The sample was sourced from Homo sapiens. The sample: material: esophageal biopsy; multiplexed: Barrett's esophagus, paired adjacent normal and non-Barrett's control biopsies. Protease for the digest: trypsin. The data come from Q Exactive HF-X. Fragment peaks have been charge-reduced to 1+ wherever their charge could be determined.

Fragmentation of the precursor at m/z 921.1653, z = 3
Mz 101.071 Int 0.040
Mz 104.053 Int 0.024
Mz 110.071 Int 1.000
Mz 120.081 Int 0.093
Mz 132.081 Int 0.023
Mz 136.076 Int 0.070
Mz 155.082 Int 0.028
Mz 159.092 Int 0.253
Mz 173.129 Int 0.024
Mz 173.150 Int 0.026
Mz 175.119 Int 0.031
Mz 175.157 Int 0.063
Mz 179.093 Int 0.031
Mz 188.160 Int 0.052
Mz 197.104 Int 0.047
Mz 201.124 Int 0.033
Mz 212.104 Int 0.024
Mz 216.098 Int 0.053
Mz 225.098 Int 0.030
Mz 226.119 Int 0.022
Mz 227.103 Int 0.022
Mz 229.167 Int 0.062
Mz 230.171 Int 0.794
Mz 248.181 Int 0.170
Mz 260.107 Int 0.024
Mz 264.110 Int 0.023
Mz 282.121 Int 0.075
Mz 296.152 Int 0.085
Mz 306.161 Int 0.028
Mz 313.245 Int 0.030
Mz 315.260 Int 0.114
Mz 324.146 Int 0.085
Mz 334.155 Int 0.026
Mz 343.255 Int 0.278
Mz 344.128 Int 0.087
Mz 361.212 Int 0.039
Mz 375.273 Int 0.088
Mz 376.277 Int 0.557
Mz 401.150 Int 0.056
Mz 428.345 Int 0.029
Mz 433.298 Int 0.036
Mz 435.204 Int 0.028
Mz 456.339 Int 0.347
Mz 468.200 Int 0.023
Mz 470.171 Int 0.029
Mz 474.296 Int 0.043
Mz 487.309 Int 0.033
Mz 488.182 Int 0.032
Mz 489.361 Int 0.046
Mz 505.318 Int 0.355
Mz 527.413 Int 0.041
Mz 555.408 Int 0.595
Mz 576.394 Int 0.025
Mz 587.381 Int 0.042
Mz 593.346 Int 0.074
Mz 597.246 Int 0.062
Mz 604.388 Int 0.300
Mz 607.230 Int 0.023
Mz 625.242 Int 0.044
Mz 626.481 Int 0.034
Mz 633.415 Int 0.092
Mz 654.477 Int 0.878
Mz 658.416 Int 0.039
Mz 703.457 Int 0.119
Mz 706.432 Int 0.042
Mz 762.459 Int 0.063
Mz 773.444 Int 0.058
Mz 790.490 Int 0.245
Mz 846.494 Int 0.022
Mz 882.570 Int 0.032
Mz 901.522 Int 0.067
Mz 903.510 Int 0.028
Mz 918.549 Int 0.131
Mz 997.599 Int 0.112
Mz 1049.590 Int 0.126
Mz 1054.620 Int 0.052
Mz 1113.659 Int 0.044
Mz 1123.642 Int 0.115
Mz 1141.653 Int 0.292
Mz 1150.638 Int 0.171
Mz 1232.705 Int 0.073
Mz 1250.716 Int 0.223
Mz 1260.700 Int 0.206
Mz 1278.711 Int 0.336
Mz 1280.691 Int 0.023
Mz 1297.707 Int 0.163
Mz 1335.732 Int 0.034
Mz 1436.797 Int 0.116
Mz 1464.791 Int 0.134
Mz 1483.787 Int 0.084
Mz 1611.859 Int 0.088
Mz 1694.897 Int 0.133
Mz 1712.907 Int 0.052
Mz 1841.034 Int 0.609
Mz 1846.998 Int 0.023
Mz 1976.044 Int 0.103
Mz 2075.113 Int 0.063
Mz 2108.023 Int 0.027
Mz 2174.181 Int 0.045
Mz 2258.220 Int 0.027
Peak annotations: 101.071 imm. Q, 104.053 imm. M, 110.071 imm. H, 120.081 imm. F, 159.092 imm. W, 197.104 internal SH-28, 216.098 internal QS, 225.098 internal SH, 230.171 tag ion, 260.107 internal MQ, 264.110 internal GSH-18, 282.121 internal GSH, 296.152 internal HW-28, 306.161 internal WF-28, 315.260 a1, 324.146 internal HW, 334.155 internal WF, 343.255 b1, 344.128 internal PMD, 376.277 y1, 401.150 internal PMDG, 428.345 a2, 435.204 internal WFT, 456.339 b2, 468.200 internal GSHW, 487.309 y2-18, 488.182 internal PMDGS, 505.318 y2, 527.413 a3, 555.408 b3, 604.388 y3, 625.242 internal PMDGSH, 626.481 a4, 654.477 b4, 703.457 y4, 790.490 y5, 882.570 b6, 901.522 y6-17, 918.549 y6, 997.599 b7, 1049.590 y7, 1054.620 b8, 1113.659 a9, 1123.642 b9-18, 1141.653 b9, 1150.638 y8, 1250.716 a10, 1260.700 b10-18, 1278.711 b10, 1280.691 y9-17, 1297.707 y9, 1436.797 a11, 1464.791 b11, 1483.787 y10, 1611.859 b12, 1694.897 b13-18, 1712.907 b13, 2108.023 y16
Ranking:
#1 (+229.16)-LLVVPMDGSHWFTMQSVVEK(+229.16) (prob. 99%)
Modifications: a TMT 6/10/11-plex tag on the N-terminus and a TMT 6/10/11-plex tag on K20; Precursor mass error: -0.3 ppm; Intensity explained: 79%; Backbone bonds with an ion: 18 of 19; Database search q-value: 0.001; Order not fixed by the main ion series: P5-M6